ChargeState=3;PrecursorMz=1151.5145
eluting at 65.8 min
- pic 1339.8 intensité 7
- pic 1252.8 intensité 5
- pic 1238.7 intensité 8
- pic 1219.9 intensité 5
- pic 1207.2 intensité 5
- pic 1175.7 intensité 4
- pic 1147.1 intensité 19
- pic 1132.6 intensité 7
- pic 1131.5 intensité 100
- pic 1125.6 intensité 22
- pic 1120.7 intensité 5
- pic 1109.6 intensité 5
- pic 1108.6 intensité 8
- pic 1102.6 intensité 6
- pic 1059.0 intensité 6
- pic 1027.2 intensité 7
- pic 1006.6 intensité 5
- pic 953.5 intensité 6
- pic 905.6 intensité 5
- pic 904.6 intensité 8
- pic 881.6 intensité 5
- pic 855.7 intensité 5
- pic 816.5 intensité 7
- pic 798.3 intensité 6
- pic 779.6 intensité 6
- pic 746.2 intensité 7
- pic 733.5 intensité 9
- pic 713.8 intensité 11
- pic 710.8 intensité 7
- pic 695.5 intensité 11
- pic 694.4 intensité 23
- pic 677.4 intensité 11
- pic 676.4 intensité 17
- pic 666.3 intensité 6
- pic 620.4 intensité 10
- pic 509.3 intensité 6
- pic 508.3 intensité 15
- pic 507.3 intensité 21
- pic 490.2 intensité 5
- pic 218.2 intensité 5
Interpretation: SPEGHSVPIC[Carbamidomethyl]QNNATAFYNQENNM[Oxidation]LIC[Carbamidomethyl]EAK (90%)
Precursor error: -0.4 ppm
Share of listed intensity explained: 53%
Protein: PH domain-containing protein (TGME49_202120, S8GEJ5)
Residues: 749-778
Order not fixed by the main ion series: S1-V7, P8-I9, C10-Q11, A14-E21, N22-M24, C27-E28, A29-K30
Assignments:
y2	218.2
y4	507.3
y5	620.4
b7-H2O	676.4
b7	694.4
b7 13C	695.5
b13++	710.8
y6	733.5
b9	904.6
b9 13C	905.6
y9	1108.6
y9 13C	1109.6
y19++	1131.5

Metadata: The specimen is from Toxoplasma gondii. The enzyme used for digestion was trypsin. Data acquired on Orbitrap Eclipse. Fragment tolerance: 0.5 m/z.